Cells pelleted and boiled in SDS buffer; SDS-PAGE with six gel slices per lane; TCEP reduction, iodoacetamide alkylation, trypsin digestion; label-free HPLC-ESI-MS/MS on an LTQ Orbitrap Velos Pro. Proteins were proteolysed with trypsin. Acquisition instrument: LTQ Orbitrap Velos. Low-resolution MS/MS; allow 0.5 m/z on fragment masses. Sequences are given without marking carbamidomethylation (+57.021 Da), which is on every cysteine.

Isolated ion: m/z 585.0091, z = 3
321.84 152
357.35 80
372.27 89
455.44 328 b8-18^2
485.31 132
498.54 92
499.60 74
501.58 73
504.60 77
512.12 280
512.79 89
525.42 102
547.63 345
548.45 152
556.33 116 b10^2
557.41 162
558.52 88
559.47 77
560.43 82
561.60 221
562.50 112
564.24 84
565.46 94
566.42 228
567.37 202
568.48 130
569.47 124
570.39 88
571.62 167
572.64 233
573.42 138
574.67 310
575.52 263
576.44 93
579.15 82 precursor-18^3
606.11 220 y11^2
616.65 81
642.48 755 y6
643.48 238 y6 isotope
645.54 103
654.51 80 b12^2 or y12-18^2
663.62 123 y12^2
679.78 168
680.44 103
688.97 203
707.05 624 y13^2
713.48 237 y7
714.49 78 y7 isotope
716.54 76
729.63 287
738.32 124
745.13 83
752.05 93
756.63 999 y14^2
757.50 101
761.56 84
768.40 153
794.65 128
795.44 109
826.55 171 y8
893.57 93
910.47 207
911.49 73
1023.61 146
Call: QLVSDRIDIAPVSVIK
Confidence: 0.99
Lower-ranked matches: none
PTMs: none | Calculated monoisotopic mass: 1752.0145 Da | Precursor mass error: -5.2 ppm | Share of listed intensity explained: 37% | Backbone bonds with an ion: 7 of 15 | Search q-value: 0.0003 | Residues the ladder does not order: Q1-L2, R6-D8, P11-K16